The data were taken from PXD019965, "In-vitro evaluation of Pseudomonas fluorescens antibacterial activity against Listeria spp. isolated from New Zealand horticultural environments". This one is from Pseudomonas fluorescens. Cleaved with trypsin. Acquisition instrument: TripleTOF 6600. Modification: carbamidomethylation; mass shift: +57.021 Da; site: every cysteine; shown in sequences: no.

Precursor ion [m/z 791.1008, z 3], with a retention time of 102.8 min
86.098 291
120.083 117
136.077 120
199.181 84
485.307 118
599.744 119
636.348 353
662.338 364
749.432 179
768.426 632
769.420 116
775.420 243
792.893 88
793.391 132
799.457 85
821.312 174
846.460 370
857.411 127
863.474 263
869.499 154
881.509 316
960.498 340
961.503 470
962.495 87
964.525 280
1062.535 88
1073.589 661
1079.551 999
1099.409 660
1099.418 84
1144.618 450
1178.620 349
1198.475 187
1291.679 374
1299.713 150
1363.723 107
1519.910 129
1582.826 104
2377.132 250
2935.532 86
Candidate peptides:
1. GSLKVPADIQAFALNALDVEATK (prob. 0.90)
Modifications: none | Chemical formula: C106H175N27O34 | Precursor error: +0.5 ppm | Explained intensity: 42% | Cleavages seen: 10 of 22
Ion assignments:
ion	m/z
imm L/I	86.10
imm F	120.08
b5+	485.31
y6+	662.34
b8+	768.43
y7+	775.42
y8+	846.46
b9+	881.51
y9+	960.50
y10+	1073.59
y11+	1144.62
y12+	1291.68